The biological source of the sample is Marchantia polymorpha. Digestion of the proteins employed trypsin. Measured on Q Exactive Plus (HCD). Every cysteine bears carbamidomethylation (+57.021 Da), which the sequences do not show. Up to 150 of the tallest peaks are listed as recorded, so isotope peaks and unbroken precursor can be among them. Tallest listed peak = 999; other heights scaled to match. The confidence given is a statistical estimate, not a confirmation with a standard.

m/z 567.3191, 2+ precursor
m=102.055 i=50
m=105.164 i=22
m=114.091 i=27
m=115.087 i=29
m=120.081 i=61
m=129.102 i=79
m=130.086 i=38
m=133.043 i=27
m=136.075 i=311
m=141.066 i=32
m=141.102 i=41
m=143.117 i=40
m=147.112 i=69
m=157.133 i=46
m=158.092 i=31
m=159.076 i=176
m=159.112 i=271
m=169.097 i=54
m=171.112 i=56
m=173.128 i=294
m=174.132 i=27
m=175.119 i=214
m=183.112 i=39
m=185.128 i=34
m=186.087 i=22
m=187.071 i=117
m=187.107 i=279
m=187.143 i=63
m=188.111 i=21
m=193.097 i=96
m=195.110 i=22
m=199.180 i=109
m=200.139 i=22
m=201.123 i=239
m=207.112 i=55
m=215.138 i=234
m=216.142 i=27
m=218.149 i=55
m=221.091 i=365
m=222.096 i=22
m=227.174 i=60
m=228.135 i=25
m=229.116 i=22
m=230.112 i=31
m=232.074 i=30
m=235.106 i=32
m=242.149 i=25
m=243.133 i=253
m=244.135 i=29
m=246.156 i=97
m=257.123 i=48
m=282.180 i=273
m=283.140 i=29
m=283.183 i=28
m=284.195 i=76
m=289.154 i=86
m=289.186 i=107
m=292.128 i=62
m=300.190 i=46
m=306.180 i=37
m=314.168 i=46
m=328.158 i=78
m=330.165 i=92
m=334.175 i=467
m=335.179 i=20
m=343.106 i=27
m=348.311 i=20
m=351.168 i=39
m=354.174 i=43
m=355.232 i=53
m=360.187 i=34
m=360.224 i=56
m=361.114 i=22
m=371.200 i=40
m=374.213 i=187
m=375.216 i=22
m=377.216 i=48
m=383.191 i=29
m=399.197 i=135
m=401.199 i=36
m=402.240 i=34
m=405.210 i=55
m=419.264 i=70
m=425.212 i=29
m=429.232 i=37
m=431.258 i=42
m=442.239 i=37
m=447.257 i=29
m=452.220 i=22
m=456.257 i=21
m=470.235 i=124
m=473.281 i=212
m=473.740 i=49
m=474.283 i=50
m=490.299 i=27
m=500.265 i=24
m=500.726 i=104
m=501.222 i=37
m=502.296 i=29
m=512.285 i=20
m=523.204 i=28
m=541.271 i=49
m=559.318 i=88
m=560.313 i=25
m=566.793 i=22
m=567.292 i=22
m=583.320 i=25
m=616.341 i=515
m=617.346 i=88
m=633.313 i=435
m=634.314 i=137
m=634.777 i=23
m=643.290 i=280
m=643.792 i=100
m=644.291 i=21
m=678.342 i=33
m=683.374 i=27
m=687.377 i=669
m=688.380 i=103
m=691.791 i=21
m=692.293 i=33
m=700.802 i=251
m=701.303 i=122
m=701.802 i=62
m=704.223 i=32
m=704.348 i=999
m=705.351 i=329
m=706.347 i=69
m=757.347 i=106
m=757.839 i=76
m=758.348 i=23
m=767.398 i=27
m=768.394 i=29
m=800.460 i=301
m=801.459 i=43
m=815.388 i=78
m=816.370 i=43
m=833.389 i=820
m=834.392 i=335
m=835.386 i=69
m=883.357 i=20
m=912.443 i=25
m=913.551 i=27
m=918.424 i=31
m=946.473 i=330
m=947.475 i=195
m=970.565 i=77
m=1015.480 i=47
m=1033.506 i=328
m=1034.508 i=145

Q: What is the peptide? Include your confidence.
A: YGLLAGGAAAAAK
Confidence in the match: near certain
Other contenders: nothing close

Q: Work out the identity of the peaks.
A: 687.377 y9+; 616.341 y8+; 334.175 b3+; 221.091 b2+; 136.075 imm Y; 800.460 y10+; 201.123 y2-NH3+; 289.186 y3+; 688.380 y9+ M+1; 193.097 a2+; 559.318 y7+; 617.346 y8+ M+1; 129.102 y1-H2O+; 970.565 y12+; 284.195 internal GLL; 419.264 a4+; 147.112 y1+; 360.224 y4+; 218.149 y2+; 355.232 internal GLLA; 257.123 internal AGGA; 801.459 y10+ M+1; 431.258 y5+; 130.086 y1-NH3+; 306.180 a3+; 447.257 b4+; 502.296 y6+; 913.551 y11+; 242.149 internal LAG; 186.087 internal AGG; 222.096 b2+ M+1; 200.139 y2-H2O+; 335.179 b3+ M+1
Probably co-isolated: VSLEACVQAR (2+), giving 175.119 y1+; 187.107 b2+; 246.156 y2+; 300.190 b3+; 374.213 y3+; 429.232 b4+; 473.281 y4+; 633.313 y5+; 704.348 y6+; 833.389 y7+; 946.473 y8+; 1033.506 y9+